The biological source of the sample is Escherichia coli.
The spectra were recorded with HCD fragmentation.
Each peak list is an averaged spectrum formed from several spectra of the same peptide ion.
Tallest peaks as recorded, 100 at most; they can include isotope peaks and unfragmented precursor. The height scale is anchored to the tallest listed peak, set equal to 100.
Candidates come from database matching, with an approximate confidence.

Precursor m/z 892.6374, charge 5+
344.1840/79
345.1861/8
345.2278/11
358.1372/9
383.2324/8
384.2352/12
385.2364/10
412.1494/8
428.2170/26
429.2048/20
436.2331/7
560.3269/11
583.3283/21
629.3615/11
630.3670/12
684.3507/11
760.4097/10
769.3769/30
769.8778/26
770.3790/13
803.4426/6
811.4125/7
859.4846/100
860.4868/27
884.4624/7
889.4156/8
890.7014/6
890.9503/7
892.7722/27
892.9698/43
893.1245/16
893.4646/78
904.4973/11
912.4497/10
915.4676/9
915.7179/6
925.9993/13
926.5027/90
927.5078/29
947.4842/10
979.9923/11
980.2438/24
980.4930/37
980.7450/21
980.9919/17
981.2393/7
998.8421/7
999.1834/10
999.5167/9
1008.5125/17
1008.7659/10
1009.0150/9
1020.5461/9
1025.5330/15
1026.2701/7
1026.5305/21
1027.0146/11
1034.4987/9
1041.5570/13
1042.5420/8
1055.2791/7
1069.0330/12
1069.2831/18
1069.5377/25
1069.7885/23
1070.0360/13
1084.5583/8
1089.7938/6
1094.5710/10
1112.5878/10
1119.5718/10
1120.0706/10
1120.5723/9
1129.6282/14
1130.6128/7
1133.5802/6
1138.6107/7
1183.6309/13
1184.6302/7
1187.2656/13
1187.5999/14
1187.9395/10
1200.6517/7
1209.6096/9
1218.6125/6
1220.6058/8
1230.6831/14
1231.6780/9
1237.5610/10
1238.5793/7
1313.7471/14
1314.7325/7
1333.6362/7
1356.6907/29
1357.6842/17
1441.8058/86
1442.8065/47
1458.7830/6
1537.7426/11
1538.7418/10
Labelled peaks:
  344.1840 y6-NH3^2
  1026.5305 y20^2
  429.2048 int KADN
  925.9993 y18^2
  1041.5570 y9
  1183.6309 y11
  345.2278 y3
  904.4973 y8
  1119.5718 y22^2
  1112.5878 y10
  1094.5710 y10-H2O
  1120.0706 y22^2 iso1
  999.1834 y29^3 iso1
  1120.5723 y22^2 iso2
  999.5167 y29^3 iso2
  412.1494 b5-H2O
  1184.6302 y11 iso1
  884.4624 y26^3
  998.8421 y29^3
  1218.6125 y24-NH3^2
  803.4426 y7
Ranking:
  N[+0.9840]AGDAIMQVYDGTKPMDVVSKADNSPVTAADIAAHTVIMDGLR 55%
  NAGDAIMQVYDGTKPMDVVSKADN[+0.9840]SPVTAADIAAHTVIMDGLR 35%
Localization is not certain.
From protein: 3'(2'),5'-bisphosphate nucleotidase CysQ (cysQ, P22255) | Location: 11-53